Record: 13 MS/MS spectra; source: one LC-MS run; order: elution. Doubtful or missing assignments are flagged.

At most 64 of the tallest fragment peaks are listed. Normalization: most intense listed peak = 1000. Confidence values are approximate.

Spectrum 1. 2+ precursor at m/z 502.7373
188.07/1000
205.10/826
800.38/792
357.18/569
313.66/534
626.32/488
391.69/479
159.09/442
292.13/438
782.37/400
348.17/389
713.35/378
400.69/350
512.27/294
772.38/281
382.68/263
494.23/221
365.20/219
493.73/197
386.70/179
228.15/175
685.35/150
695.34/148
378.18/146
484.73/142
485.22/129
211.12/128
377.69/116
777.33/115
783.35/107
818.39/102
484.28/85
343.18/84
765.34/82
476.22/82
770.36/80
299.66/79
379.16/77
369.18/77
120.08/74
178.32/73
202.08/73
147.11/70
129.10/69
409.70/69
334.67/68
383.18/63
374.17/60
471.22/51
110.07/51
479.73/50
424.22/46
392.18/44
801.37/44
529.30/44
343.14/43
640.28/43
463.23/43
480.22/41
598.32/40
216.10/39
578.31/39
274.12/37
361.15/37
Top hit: FGSSTQYSK
Assignment confidence: high, 85%
Mods: none
Precursor error: -1.0 ppm
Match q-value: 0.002
Fragment assignments:
120.08  Imm-F
129.10  y1-H2O
147.11  y1
205.10  b2
274.12  b3-H2O
292.13  b3
313.66  y5^2+
348.17  y6-H2O^2+
357.18  y6^2+
361.15  b4-H2O
379.16  b4
391.69  y7-H2O^2+
392.18  y7-NH3^2+
400.69  y7^2+
493.73  precursor-H2O^2+
494.23  precursor-NH3^2+
626.32  y5
695.34  y6-H2O
713.35  y6
782.37  y7-H2O
783.35  y7-NH3
800.38  y7

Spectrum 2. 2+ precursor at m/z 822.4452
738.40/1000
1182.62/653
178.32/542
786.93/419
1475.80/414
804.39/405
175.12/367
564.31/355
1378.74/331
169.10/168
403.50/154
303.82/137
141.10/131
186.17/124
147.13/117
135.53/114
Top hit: APPPVPQQGAPASLSAR
Assignment confidence: high, 90%
Mods: none
Precursor error: -2.0 ppm
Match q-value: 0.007
Fragment assignments:
141.10  a2
169.10  b2
175.12  y1
738.40  y15^2+
786.93  y16^2+
1182.62  y12
1378.74  y14
1475.80  y15

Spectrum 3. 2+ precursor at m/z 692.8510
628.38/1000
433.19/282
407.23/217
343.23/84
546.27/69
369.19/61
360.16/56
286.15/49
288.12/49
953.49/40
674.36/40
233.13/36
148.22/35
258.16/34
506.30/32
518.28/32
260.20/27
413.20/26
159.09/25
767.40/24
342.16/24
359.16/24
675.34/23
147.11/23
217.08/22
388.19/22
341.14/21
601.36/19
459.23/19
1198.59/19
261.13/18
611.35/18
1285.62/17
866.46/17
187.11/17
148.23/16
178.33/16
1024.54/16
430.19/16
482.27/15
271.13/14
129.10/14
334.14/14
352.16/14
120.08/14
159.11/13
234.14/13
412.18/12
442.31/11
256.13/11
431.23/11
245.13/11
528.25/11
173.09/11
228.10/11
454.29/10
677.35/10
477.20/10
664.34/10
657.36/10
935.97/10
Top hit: VSSSASVDSAFISK
Assignment confidence: high, 90%
Mods: none
Precursor error: -0.5 ppm
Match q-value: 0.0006
Fragment assignments:
120.08  Imm-F
129.10  y1-H2O
147.11  y1
159.11  a2
187.11  b2
234.14  y2
256.13  b3-H2O
767.40  y7
866.46  y8
953.49  y9
1024.54  y10
1198.59  y12
1285.62  y13

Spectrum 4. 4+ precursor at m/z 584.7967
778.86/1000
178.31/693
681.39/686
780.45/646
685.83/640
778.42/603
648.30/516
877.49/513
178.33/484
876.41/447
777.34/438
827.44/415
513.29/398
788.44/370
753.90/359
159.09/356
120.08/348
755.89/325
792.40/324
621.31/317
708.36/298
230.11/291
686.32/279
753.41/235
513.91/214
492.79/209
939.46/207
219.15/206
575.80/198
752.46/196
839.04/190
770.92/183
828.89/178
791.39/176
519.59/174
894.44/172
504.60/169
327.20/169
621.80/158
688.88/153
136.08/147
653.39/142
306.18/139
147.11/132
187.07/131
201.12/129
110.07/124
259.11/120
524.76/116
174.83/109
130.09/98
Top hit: RWIGPAVWEDSHNPGAYRPK
Assignment confidence: high, 90%
Mods: none
Precursor error: -1.4 ppm
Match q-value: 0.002
Fragment assignments:
110.07  Imm-H
130.09  y1-NH3
136.08  Imm-Y
147.11  y1
159.09  Imm-W
513.29  b4
519.59  y13^3+
621.31  y11^2+
653.39  a6
681.39  b6
685.83  y12^2+
752.46  a7
778.86  y13^2+
780.45  b7
788.44  y7

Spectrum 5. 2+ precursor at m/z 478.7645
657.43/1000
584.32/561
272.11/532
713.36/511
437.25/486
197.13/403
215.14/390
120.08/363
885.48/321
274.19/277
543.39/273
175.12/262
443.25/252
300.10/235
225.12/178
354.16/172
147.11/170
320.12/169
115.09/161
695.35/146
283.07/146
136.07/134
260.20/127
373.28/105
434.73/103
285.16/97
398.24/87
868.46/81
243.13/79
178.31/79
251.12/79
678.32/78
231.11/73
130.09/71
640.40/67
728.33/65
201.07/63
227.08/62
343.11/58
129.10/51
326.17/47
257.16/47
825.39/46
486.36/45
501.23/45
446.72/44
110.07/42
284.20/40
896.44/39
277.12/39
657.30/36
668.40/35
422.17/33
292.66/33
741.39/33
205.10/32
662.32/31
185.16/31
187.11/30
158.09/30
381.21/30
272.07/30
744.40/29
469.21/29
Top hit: AC[Nethylmaleimide]NGLLLK
Assignment confidence: very high, 99%
Mods: N-ethylmaleimide on C2
Precursor error: -1.7 ppm
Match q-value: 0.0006
Fragment assignments:
129.10  y1-H2O
130.09  y1-NH3
147.11  y1
260.20  y2
272.11  a2
284.20  internal GLL
285.16  internal NGL
300.10  b2
373.28  y3
398.24  internal NGLL
434.73  y7-NH3^2+
443.25  y7^2+
486.36  y4
543.39  y5
640.40  y6-NH3
657.43  y6
868.46  y7-NH3
885.48  y7

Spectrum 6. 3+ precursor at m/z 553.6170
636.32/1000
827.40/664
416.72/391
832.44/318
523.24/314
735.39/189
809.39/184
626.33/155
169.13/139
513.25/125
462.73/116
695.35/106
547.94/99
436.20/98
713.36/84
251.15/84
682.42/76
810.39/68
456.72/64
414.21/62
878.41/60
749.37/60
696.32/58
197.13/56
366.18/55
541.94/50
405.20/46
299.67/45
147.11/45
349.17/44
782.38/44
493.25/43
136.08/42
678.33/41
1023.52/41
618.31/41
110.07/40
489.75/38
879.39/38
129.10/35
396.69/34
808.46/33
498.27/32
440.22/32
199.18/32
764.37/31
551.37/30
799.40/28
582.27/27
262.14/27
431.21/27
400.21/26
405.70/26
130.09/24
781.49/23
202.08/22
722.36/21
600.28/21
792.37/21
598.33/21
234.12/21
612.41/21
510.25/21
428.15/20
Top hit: IHDFLSNPVLSSSDK
Assignment confidence: very high, 99%
Mods: none
Precursor error: -1.2 ppm
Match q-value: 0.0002
Fragment assignments:
110.07  Imm-H
129.10  y1-H2O
130.09  y1-NH3
147.11  y1
169.13  internal PV-CO
197.13  internal PV
202.08  internal SN
251.15  b2
262.14  y2
349.17  y3
366.18  b3
405.20  b7-H2O^2+
405.70  b7-NH3^2+
414.21  b7^2+
416.72  y8^2+
436.20  y4
462.73  b8^2+
513.25  b4
523.24  y5
547.94  precursor-NH3^3+
598.33  a5
618.31  y6-H2O
626.33  b5
636.32  y6
695.35  b6-H2O
713.36  b6
735.39  y7
809.39  b7-H2O
827.40  b7
832.44  y8
1023.52  b9

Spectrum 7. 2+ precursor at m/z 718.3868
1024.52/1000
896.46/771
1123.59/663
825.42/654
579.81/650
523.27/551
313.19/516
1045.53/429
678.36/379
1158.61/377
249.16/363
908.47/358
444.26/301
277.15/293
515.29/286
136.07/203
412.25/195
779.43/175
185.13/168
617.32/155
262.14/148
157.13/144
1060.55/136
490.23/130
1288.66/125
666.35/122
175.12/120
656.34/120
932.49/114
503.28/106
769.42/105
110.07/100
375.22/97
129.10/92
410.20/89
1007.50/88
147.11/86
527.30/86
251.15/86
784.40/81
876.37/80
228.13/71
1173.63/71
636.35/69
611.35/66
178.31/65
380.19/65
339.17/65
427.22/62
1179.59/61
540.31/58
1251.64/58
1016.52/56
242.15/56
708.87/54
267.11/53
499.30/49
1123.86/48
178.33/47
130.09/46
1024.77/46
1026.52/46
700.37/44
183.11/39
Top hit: ALQVQAFYAPTAR
Assignment confidence: very high, 99%
Mods: none
Precursor error: -2.0 ppm
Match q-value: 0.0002
Fragment assignments:
136.07  Imm-Y
157.13  a2
175.12  y1
185.13  b2
228.13  internal QV
242.15  internal LQ
313.19  b3
412.25  b4
444.26  y4
515.29  y5
540.31  b5
611.35  b6
617.32  y11-H2O^2+
678.36  y6
825.42  y7
896.46  y8
1007.50  y9-NH3
1024.52  y9
1123.59  y10
1251.64  y11
Apparently also in the isolation window: YILHELYQLDK, 2+, precursor 717.89. Ions: y1 147.11, y2 262.14, b2 277.15, y3 375.22, y4 503.28, b4 527.30, b5 656.34, y5 666.35, b6 769.42, y6 779.43, y7 908.47, b7 932.49, y8 1045.53, b8 1060.55, y9 1158.61, b9 1173.63, b10 1288.66

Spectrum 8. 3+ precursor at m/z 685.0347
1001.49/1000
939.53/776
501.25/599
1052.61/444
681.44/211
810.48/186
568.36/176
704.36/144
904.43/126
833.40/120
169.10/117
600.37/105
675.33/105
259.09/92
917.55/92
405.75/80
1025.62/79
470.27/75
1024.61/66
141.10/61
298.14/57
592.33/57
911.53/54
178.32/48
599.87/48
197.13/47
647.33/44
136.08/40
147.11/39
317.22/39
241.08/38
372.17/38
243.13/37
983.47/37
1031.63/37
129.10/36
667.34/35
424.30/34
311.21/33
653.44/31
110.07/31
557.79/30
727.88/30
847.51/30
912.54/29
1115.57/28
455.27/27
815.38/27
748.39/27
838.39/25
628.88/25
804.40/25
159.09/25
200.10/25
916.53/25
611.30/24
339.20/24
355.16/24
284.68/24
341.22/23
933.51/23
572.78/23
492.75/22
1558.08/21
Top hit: RINALIEEIPAEGSQDGLK
Assignment confidence: very high, 99%
Mods: none
Precursor error: -1.4 ppm
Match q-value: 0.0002
Fragment assignments:
129.10  y1-H2O
141.10  internal PA-CO
147.11  y1
169.10  internal PA
241.08  internal EE-H2O
243.13  internal IE
259.09  internal EE
284.68  b5^2+
298.14  internal PAE
317.22  y3
341.22  b6^2+
355.16  internal PAEG
372.17  internal IEE
405.75  b7^2+
455.27  b4
470.27  b8^2+
501.25  y10^2+
557.79  y11^2+
568.36  b5
653.44  a6
681.44  b6
704.36  y7
810.48  b7
815.38  y8-H2O
833.40  y8
904.43  y9
911.53  a8
939.53  b8
1001.49  y10
1024.61  a9
1025.62  a9 13C
1052.61  b9

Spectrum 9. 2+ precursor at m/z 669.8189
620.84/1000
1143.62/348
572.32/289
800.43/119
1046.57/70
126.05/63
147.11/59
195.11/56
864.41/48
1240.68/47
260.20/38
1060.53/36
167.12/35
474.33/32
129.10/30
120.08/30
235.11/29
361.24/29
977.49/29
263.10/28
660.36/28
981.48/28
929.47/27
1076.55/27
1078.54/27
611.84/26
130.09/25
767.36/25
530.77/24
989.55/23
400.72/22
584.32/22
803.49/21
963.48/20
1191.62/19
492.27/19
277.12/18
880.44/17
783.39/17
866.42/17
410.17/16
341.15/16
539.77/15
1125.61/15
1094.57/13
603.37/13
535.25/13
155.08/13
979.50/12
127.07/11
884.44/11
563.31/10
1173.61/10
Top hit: DFFEPDSNVLR
Assignment confidence: high, 90%
Mods: none
Precursor error: -1.4 ppm
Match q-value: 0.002
Fragment assignments:
120.08  Imm-F
235.11  a2
263.10  b2
400.72  y7^2+
410.17  b3
783.39  y7-NH3
800.43  y7
929.47  y8
1076.55  y9

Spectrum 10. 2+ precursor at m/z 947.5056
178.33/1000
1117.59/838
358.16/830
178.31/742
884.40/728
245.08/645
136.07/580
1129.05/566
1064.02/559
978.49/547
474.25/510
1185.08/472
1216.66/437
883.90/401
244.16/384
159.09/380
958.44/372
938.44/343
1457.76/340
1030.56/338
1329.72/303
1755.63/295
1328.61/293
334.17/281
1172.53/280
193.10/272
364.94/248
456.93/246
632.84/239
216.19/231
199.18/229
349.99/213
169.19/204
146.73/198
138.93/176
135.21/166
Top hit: FTSTQLVSGVNFQAAVPK
Assignment confidence: low, 60%
Fragment assignments:
244.16  y2
1030.56  y10
1117.59  y11
1216.66  y12

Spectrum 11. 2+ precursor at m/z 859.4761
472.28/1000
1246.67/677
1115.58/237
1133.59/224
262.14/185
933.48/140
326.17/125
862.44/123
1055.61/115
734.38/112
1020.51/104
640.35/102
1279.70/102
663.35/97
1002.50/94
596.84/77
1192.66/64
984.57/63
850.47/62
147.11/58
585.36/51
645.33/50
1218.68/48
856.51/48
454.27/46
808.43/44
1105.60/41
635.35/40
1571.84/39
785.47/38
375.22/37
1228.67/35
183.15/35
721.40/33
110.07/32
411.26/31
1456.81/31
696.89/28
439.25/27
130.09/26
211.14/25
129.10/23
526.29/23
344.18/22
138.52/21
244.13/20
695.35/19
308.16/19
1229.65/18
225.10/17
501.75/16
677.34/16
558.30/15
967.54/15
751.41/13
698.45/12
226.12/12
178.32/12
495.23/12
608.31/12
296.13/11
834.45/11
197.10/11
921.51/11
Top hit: [Gln->pyro-Glu]-QTLISHAQASLIPLDK
Assignment confidence: very high, 99%
Mods: cyclisation to pyroglutamate on the N-terminus
Precursor error: -2.0 ppm
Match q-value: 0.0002
Fragment assignments:
110.07  Imm-H
129.10  y1-H2O
130.09  y1-NH3
147.11  y1
183.15  internal IP-CO
197.10  internal SH-CO
211.14  internal IP
225.10  internal SH
244.13  y2-H2O
262.14  y2
296.13  internal SHA
308.16  b3-H2O
326.17  b3
375.22  y3
411.26  a4
439.25  b4
454.27  y4-H2O
472.28  y4
501.75  b10-H2O^2+
526.29  b5
558.30  b11-H2O^2+
585.36  y5
596.84  y11^2+
635.35  a6
640.35  y12^2+
645.33  b6-H2O
663.35  b6
696.89  y13^2+
698.45  y6
734.38  b7
785.47  y7
834.45  a8
850.47  precursor-H2O^2+
856.51  y8
862.44  b8
933.48  b9
967.54  y9-NH3
984.57  y9
1002.50  b10-H2O
1020.51  b10
1055.61  y10
1105.60  a11
1115.58  b11-H2O
1133.59  b11
1192.66  y11
1218.68  a12
1228.67  b12-H2O
1229.65  b12-NH3
1246.67  b12
1279.70  y12
1456.81  b14
1571.84  b15

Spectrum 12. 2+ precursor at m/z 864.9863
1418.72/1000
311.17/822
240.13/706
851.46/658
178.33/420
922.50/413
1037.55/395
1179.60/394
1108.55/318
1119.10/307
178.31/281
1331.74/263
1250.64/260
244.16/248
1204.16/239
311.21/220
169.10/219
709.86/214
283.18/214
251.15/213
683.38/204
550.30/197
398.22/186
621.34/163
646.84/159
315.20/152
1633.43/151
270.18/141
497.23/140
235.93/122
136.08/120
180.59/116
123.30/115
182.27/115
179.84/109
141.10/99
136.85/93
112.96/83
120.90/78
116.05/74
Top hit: IHFPLATYAPIISASK
Assignment confidence: low, 60%
Fragment assignments:
136.08  Imm-Y
251.15  b2
398.22  b3
1331.74  y13

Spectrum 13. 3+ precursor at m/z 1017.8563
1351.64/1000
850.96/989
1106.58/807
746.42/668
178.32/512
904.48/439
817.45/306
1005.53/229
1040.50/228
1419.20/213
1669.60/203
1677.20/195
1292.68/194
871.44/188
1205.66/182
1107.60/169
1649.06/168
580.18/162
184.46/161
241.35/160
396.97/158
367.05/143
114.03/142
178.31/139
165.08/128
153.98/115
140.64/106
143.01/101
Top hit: STLASASPHSTPDVPPTLSVTTSAPVDFLR
Assignment confidence: high, 90%
Mods: none
Precursor error: -2.9 ppm
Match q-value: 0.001
Fragment assignments:
746.42  y6
817.45  y7
850.96  y16^2+
871.44  b18-H2O^2+
904.48  y8
1005.53  y9
1040.50  b11
1106.58  y10
1292.68  y12
1351.64  b14

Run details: The study's record names Yarrowia lipolytica and Rhodotorula toruloides. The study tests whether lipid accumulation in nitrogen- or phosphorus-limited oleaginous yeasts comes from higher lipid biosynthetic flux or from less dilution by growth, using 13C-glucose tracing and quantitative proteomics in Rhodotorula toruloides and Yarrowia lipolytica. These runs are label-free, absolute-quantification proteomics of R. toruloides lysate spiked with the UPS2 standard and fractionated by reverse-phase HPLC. Conditions of this sample: strain: IFO0880; material: cells; method: label-free data-dependent acquisition, Orbitrap Fusion Lumos. The digestion used trypsin. Tandem mass spectra were obtained by HCD.